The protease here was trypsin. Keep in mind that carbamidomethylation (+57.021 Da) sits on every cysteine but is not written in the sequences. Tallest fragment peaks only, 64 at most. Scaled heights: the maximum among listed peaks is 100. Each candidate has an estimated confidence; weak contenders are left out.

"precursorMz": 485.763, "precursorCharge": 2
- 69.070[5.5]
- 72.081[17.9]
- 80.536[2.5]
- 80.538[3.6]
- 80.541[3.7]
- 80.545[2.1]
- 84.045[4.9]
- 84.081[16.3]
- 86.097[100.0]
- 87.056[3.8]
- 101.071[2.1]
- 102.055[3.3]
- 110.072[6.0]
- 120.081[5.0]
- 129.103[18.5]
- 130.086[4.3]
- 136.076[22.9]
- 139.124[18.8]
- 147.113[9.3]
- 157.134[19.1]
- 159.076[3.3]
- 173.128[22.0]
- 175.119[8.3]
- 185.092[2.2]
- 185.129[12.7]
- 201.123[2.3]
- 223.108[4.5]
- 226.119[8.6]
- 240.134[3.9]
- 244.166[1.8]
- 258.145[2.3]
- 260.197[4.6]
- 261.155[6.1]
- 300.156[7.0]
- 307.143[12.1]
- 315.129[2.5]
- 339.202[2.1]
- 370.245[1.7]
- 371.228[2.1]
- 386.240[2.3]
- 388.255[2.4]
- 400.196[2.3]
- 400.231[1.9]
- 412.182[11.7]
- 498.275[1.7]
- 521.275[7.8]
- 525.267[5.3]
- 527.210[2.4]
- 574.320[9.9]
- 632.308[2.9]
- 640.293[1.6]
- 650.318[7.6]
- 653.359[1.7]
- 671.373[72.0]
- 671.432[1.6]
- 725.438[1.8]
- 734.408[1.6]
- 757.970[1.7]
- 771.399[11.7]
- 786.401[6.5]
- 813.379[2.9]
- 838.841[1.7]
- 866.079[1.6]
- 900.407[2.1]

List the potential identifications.
- IADPGEQIK [0.99]

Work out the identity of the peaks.
86.097 is imm. L/I, 671.373 is y6, 157.134 is a2, 129.103 is y1-H2O, 84.081 is imm. K-NH3, 185.129 is b2, 412.182 is internal PGEQ, 574.320 is y5, 147.113 is y1, 300.156 is b3, 786.401 is y7, 525.267 is internal PGEQI, 84.045 is imm. E-H2O, 260.197 is y2, 130.086 is y1-NH3, 102.055 is imm. E, 315.129 is internal GEQ, 388.255 is y3, 101.071 is imm. Q, 371.228 is y3-NH3, 653.359 is y6-H2O, 370.245 is y3-H2O

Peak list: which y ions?
y1, y2, y3, y5, y6 and y7.

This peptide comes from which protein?
Putative macroglobulin/complement (A0A3Q0KJ08), residues 892 to 900.

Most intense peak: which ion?
The ion observed at m/z 86.097 is imm. L/I. It represents the immonium ion of leucine or isoleucine.